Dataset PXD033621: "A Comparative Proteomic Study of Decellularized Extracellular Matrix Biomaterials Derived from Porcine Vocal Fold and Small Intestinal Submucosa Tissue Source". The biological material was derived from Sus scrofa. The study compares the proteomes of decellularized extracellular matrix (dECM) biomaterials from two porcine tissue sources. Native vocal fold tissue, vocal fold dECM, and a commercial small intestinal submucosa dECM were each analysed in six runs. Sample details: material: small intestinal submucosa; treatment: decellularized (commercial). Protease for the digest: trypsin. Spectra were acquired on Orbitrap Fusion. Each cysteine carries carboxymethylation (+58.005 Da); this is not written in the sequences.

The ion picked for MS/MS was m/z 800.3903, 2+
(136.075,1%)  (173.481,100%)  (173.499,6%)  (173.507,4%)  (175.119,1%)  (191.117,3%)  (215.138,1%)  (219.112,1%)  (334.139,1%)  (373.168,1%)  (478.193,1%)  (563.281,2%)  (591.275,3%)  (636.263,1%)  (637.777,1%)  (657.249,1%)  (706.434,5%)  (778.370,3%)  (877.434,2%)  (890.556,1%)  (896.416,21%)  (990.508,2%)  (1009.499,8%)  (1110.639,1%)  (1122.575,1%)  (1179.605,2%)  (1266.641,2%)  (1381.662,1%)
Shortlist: {"AFDSGIIP[+15.9949]M[+15.9949]EFVNK": "35%"}
Observed mass: 1598.766 Da
Fragment assignments: 896.416 -> y7 | 1009.499 -> y8 | 1122.575 -> y9 | 1179.605 -> y10 | 1266.641 -> y11 | 1381.662 -> y12 | 219.112 -> b2 | 334.139 -> b3 | 478.193 -> b5 | 591.275 -> b6 | 191.117 -> a2 | 563.281 -> a6 | 373.168 -> internal DSGI